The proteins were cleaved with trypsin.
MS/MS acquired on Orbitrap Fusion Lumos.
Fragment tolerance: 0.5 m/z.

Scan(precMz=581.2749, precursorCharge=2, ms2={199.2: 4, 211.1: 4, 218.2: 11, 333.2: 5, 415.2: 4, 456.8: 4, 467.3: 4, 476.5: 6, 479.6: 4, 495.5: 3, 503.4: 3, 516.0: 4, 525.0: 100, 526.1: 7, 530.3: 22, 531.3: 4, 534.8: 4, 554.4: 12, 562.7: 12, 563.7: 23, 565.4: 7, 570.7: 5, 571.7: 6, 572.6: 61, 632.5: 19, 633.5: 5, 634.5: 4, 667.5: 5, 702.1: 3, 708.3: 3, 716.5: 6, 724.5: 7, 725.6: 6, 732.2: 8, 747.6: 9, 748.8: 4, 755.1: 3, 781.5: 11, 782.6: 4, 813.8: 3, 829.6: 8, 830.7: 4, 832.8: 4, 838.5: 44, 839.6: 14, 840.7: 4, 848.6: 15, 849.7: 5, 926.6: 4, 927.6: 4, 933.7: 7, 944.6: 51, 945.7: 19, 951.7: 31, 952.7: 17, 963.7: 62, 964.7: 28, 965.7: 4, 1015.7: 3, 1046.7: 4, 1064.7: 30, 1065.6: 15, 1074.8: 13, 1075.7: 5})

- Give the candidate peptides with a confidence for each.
  PTDTDWLDAK
Chance of being right: 99%

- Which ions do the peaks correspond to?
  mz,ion
963.7,y8
572.6,precursor-H2O++
944.6,b8
1064.7,y9
964.7,y8 isotope
530.3,b5
945.7,b8 isotope
632.5,y5
1065.6,y9 isotope
848.6,y7
218.2,y2
747.6,y6
829.6,b7
716.5,b6
849.7,y7 isotope
633.5,y5 isotope
531.3,b5 isotope
199.2,b2
926.6,b8-H2O
1046.7,y9-H2O
1015.7,b9

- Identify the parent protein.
  Tyrosinase copper-binding domain-containing protein (SELMODRAFT_164684, D8QTP9), residues 389 to 398 (not unique: other genes encoding it, 1).

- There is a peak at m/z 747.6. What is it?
  m/z 747.6: y6, the last 6 residues (DWLDAK), charge 1+.

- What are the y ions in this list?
  y2, y5, y6, y7, y8 and y9.